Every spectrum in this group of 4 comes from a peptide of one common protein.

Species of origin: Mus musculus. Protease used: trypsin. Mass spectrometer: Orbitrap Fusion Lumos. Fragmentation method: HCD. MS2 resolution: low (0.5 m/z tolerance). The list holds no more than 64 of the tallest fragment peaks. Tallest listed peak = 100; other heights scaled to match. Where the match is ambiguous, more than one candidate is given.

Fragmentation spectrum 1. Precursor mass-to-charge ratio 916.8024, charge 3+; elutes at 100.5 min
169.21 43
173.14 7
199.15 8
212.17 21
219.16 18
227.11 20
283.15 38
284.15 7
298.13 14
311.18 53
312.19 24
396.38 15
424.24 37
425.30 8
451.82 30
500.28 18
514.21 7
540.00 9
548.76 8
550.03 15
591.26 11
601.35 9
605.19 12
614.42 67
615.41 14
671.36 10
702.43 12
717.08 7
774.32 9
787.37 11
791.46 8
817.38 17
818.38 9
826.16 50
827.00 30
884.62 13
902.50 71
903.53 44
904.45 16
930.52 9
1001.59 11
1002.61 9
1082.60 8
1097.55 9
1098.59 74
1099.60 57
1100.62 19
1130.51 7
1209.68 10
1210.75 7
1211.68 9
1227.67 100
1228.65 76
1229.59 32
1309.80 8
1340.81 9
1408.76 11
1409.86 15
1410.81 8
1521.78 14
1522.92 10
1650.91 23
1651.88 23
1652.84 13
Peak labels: 219.16 (y2 +SI), 514.21 (y5 +HGT), 601.35 (y6 +S), 702.43 (y7 +T), 817.38 (y8 +D), 930.52 (y9 +L), 1001.59 (y10 +A), 1130.51 (y11 +E), 1227.67 (y12 +P), 614.42 (y12^2), 1340.81 (y13 +L), 1650.91 (y17), 826.16 (y17^2), 199.15 (b2 +TP), 774.32 (b7), 902.50 (b8 +Q), 451.82 (b8^2), 500.28 (b9^2 +P), 1098.59 (b10 +V), 550.03 (b10^2), 1309.80 (b13 +PGG), 1408.76 (b14 +V), 1521.78 (b15 +L), 1209.68 (y12-H2O), 818.38 (y8 iso1), 903.53 (b8 iso1), 1002.61 (y10 iso1), 1099.60 (b10 iso1), 1210.75 (y12-H2O iso1), 1228.65 (y12 iso1), 1522.92 (b15 iso1), 1651.88 (y17 iso1)
Proposed peptide: TPIPMSFQPVPGGVLPEALDTSHGTSI - 99%

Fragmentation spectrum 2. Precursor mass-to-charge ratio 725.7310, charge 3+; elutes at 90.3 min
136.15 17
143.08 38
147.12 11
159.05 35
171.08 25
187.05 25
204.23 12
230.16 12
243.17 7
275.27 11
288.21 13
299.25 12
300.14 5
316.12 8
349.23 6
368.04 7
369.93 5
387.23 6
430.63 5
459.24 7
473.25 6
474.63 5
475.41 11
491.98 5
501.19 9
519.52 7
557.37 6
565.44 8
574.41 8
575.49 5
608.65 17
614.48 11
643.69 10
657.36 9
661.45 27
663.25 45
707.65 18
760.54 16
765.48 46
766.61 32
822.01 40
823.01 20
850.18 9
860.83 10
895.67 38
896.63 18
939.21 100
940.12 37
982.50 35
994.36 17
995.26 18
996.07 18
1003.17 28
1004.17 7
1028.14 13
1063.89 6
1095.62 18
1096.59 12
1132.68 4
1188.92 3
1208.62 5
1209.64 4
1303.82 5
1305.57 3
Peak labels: 147.12 (y1 +K), 275.27 (y2 +Q), 475.41 (y4 +SL), 574.41 (y5 +V), 608.65 (y11^2), 643.69 (y12^2 +A), 765.48 (y14^2 +DQ), 822.01 (y15^2 +L), 895.67 (y16^2 +F), 939.21 (y17^2 +S), 1003.17 (y18^2 +Q), 171.08 (b2 +GL), 299.25 (b3 +Q), 557.37 (y5-NH3), 368.04 (b4-H2O), 143.08 (a2)
Proposed peptide: GLQSFLDQASRLGLDVSLQK - 99%

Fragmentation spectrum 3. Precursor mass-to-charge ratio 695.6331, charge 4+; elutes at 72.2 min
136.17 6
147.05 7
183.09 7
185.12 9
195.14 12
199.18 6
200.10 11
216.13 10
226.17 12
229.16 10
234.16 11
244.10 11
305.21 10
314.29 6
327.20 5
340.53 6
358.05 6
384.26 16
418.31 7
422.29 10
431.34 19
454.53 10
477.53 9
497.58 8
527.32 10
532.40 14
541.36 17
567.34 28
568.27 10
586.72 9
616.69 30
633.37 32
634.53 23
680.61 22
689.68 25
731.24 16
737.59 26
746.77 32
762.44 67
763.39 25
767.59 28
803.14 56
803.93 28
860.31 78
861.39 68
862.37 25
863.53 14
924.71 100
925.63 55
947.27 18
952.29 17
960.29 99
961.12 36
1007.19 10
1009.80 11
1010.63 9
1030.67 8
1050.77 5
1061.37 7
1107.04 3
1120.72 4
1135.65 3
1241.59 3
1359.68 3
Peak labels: 147.05 (y1 +K), 234.16 (y2 +S), 305.21 (y3 +A), 418.31 (y4 +L), 532.40 (y5 +N), 633.37 (y6 +T), 762.44 (y7 +E), 431.34 (y8^2 +V), 1061.37 (y10 +EA), 1007.19 (y19^2), 1050.77 (y20^2 +S), 1107.04 (y21^2 +L), 454.53 (b4), 567.34 (b5 +L), 680.61 (b6 +L), 767.59 (b7 +S), 384.26 (b7^2), 1120.72 (b11), 746.77 (b14^2 +HSF), 803.14 (b15^2 +I), 860.31 (b16^2 +N), 924.71 (b17^2 +E), 960.29 (b18^2 +A), 1009.80 (b19^2 +V), 216.13 (y2-H2O), 737.59 (b14-H2O^2), 200.10 (a2), 568.27 (b5 iso1), 763.39 (y7 iso1)
Proposed peptide: RAILLLSPQGAHSFINEAVETNLASK - 99%

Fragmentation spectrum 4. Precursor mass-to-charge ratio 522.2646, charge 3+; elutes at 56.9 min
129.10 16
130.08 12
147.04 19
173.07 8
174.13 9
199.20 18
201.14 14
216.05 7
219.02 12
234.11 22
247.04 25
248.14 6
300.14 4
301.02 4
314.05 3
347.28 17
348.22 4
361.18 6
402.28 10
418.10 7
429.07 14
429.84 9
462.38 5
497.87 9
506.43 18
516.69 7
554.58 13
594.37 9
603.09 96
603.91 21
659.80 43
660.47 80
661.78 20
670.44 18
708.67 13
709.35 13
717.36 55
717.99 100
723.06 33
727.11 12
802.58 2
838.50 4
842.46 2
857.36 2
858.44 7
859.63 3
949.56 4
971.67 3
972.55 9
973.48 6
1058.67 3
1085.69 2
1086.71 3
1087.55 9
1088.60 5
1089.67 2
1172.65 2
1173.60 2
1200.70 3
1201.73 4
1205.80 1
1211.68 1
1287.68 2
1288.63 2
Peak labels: 147.04 (y1 +K), 234.11 (y2 +S), 347.28 (y3 +L), 174.13 (y3^2), 462.38 (y4 +D), 838.50 (y7 +TFQ), 497.87 (y8^2 +R), 554.58 (y9^2 +I), 603.09 (y10^2 +P), 402.28 (y10^3), 659.80 (y11^2 +N), 717.36 (y12^2 +D), 247.04 (b2 +MD), 361.18 (b3 +N), 129.10 (y1-H2O), 216.05 (y2-H2O), 709.35 (b6-H2O), 219.02 (a2)
Proposed peptide: MDNPIRTFQDLSK - 99%

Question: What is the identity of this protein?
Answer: Glutamate receptor ionotropic, delta-1 (Grid1, Q61627).

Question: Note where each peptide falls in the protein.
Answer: GLQSFLDQASRLGLDVSLQK (177-196), RAILLLSPQGAHSFINEAVETNLASK (226-251), MDNPIRTFQDLSK (661-673), TPIPMSFQPVPGGVLPEALDTSHGTSI (983-1009).

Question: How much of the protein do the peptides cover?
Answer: The covered part amounts to 86 of 1009 residues (9%).